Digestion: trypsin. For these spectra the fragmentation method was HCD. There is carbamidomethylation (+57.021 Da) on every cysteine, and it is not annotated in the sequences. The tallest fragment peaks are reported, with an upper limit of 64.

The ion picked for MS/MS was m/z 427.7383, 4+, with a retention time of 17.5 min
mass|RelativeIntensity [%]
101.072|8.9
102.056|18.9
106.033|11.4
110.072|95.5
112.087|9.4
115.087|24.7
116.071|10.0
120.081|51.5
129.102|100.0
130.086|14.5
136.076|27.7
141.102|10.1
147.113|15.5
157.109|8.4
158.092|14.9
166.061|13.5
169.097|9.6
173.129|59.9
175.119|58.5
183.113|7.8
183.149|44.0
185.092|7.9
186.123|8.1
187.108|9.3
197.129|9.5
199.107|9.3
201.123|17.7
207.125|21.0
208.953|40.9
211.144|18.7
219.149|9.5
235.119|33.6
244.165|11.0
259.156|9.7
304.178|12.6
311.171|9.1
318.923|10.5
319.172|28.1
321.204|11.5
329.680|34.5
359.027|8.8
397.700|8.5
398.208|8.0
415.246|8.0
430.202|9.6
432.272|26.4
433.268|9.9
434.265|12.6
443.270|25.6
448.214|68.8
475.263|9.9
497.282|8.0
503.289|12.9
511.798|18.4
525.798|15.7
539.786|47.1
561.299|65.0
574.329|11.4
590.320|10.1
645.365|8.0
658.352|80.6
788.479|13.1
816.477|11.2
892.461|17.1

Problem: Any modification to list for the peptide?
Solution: No modification to report.

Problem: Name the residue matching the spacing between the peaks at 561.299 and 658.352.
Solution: Between the peaks lies a gap of 97.053, matching proline (P), for which the residue mass is 97.053.

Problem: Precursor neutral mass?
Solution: The m/z less the proton mass (1.00728), all multiplied by 4, is 1706.924 Da.

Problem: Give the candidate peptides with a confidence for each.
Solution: {"RFKPSSLPHPLEGSR": "99%"}

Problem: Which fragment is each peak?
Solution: 175.119 y1; 319.172 y3; 448.214 y4; 561.299 y5; 658.352 y6; 329.680 y6(2+); 398.208 y7(2+); 892.461 y8; 590.320 y11(2+); 304.178 b2; 432.272 b3; 816.477 b7; 525.798 b9(2+); 574.329 b10(2+); 157.109 y1-H2O; 158.092 y1-NH3; 430.202 y4-H2O; 415.246 b3-NH3; 788.479 a7; 173.129 internal SL-CO; 183.113 internal SL-H2O; 183.149 internal LP-CO; 185.092 internal PS; 201.123 internal SL; 207.125 internal PH-CO; 211.144 internal LP; 235.119 internal PH; 102.056 imm. E; 110.072 imm. H; 112.087 imm. R-NH3; 120.081 imm. F

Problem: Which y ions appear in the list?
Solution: y1, y3, y4, y5, y6, y7, y8 and y11.

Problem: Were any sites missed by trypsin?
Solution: 1, located after R1.

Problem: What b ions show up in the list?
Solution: b2, b3, b7, b9 and b10.